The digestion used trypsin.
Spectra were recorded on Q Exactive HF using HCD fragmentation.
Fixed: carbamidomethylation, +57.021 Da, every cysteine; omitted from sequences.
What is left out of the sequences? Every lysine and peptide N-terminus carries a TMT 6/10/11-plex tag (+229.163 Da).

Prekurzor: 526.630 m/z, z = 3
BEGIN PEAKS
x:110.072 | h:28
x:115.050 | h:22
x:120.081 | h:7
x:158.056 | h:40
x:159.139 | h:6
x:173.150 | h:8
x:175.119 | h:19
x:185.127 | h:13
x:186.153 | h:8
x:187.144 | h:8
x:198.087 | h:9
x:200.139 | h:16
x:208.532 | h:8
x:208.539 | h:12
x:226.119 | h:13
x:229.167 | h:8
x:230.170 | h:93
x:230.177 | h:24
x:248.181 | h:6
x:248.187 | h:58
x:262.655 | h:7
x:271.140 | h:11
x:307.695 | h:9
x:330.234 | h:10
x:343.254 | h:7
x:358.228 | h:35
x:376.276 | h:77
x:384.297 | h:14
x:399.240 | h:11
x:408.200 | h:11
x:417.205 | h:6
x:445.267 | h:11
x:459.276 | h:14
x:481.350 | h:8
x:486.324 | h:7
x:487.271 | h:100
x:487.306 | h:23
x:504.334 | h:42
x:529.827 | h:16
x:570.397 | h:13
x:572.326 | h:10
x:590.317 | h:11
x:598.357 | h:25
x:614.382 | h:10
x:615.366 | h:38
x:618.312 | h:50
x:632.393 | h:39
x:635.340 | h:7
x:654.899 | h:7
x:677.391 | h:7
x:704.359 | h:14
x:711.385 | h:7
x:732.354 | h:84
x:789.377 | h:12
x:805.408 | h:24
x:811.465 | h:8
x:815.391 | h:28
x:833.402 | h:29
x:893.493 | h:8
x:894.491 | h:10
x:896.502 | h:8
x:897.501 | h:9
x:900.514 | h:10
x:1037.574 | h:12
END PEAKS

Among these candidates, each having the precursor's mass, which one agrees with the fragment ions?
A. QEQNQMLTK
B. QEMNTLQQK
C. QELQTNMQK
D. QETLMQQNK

Pick B, QEMNTLQQK.

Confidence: 99%
Ion assignments: whole tag at 230.17, a1 at 330.23, b1 at 358.23, y1 at 376.28, a2 at 459.28, y2-H2O at 486.32, b2 at 487.27, y2-NH3 at 487.31, y2 at 504.33, a3 at 590.32, y3-H2O at 614.38, y3-NH3 at 615.37, b3 at 618.31, y3 at 632.39, a4 at 704.36, b4 at 732.35, a5 at 805.41, b5-H2O at 815.39, b5 at 833.40